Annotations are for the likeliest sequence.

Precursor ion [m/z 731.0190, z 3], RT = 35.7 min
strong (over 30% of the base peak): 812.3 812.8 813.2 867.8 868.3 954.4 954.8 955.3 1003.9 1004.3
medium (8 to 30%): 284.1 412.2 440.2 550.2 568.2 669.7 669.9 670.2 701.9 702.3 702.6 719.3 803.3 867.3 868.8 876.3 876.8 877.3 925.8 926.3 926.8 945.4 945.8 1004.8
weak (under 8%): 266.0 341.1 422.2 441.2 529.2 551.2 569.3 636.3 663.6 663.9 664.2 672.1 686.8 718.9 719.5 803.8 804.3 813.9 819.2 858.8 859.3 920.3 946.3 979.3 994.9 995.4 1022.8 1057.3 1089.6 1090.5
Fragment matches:
y6: 672.1
y7: 819.2
y8: 920.3
y9: 1057.3
y9++: 529.2
y14++: 812.3
y16++: 925.8
y17++: 954.8
y18++: 1003.9
y18+++: 669.9
y19+++: 702.3
b3: 284.1
b4: 341.1
b5: 440.2
b6: 568.2
b12++: 636.3
b6-H2O: 550.2
a5: 412.2
y15++ or b16-H2O++: 876.3
b5 iso1: 441.2
b6 iso1: 569.3
Peptide call: SPVGVQPILNEHTFC[+47.9847]VGMSK
Est. probability: 65%
Alternative assignments: anything else (35%)
Measured neutral mass: 2190.035 Da

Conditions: The sample under study is from Homo sapiens. The digest was prepared with trypsin. Instrument = LTQ Orbitrap Velos; fragmentation = CID. Fragment m/z values are accurate only to about 0.5.